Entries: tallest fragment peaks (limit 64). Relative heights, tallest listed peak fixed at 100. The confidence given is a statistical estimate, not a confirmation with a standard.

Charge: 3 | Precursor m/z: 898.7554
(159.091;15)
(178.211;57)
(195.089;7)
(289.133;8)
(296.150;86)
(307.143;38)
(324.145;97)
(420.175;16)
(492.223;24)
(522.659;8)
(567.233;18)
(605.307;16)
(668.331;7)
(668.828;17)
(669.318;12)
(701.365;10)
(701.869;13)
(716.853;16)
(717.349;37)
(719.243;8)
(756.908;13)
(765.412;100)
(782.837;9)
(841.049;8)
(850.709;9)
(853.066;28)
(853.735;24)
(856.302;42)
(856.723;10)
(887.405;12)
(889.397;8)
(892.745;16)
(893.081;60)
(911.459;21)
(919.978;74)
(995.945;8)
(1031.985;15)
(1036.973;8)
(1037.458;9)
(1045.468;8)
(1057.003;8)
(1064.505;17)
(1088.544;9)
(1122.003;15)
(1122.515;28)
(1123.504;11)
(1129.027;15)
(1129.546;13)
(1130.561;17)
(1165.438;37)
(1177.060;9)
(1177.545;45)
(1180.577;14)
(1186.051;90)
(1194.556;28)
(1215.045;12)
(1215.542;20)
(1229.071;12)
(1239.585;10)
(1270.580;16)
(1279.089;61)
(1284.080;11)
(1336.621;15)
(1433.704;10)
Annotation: 765.412 y13++, 324.145 b2+, 1186.051 y20++, 296.150 a2+, 919.978 y16++, 1279.089 y21++, 893.081 precursor-NH3+++, 1177.545 y20-NH3++, 856.302 b6+, 307.143 y2+, 1165.438 b9+, 1122.515 b19-NH3++ isotope, 1194.556 b20++, 853.066 y21+++, 492.223 y4+, 911.459 y16-NH3++, 567.233 b4+, 1064.505 y18++, 420.175 b3-H2O+, 1270.580 y21-NH3++, 892.745 precursor-H2O+++, 605.307 y5+, 159.091 W immonium, 1129.027 y19++, 1122.003 b19-NH3++, 756.908 y13-NH3++, 1177.060 y20-H2O++, 782.837 b12++, 1045.468 b17++, 1036.973 b17-NH3++, 995.945 b16++, 289.133 y2-H2O+
Peptide: HWNEC[+57.0215]EPPDSRRPSEIVIGQC[+57.0215]K - very high
PTMs: carbamidomethylation on C5 and carbamidomethylation on C21
Elemental formula: C113H176N36O37S2
Calculated monoisotopic mass: 2693.2439 Da
Explained intensity: 70%
Bonds covered: 11 of 21
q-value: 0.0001

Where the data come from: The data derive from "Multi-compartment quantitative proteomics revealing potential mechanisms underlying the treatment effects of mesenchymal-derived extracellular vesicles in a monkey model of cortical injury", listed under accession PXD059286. Sampled organism(s): Macaca mulatta. Experimental condition: material: depleted plasma; health: cortical injury of primary motor cortex; time: 14 days after injury (before second infusion). The sample was digested using trypsin. Fragmentation was carried out by HCD, with Orbitrap Fusion Lumos as the instrument.